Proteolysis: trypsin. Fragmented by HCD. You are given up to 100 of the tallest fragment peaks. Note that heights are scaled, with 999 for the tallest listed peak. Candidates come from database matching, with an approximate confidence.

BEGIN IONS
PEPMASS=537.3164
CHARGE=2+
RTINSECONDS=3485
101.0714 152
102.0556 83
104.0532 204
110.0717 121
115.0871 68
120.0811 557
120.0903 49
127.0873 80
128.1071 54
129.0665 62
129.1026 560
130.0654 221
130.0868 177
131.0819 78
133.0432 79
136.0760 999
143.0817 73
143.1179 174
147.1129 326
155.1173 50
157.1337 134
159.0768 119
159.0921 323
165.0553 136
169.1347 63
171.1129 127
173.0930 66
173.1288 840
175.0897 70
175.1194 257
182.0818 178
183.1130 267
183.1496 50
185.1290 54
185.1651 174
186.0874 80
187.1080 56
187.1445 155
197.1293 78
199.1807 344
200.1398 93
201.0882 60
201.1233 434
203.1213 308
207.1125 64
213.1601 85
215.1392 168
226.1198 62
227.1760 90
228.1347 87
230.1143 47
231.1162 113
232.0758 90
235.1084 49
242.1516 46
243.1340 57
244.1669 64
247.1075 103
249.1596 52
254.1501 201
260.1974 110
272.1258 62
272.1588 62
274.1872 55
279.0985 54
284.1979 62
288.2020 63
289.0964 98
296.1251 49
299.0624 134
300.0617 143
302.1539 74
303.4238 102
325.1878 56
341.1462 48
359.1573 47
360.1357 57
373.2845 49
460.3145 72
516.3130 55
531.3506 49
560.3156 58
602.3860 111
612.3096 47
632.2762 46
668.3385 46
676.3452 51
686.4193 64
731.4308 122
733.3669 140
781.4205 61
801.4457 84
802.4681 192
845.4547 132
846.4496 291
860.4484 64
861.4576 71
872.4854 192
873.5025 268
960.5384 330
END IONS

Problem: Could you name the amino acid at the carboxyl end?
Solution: It is lysine (K).

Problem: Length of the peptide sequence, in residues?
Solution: Residue count: 11.

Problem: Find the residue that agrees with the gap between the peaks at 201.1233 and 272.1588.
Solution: The gap comes to 71.0355. The residue that fits is alanine (A), residue mass 71.0371.

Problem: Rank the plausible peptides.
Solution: {"ISAAEAASLIK": 0.99}

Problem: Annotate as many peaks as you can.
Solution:
m/z 147.1129: y1
m/z 260.1974: y2
m/z 373.2845: y3
m/z 460.3145: y4
m/z 531.3506: y5
m/z 602.3860: y6
m/z 731.4308: y7
m/z 802.4681: y8
m/z 873.5025: y9
m/z 960.5384: y10
m/z 201.1233: b2
m/z 272.1588: b3
m/z 129.1026: y1-H2O
m/z 130.0868: y1-NH3
m/z 183.1130: b2-H2O
m/z 254.1501: b3-H2O
m/z 325.1878: b4-H2O
m/z 173.1288: a2
m/z 244.1669: a3
m/z 230.1143: SAA internal
m/z 272.1258: AAE internal
m/z 359.1573: SAAE internal
m/z 102.0556: Imm-E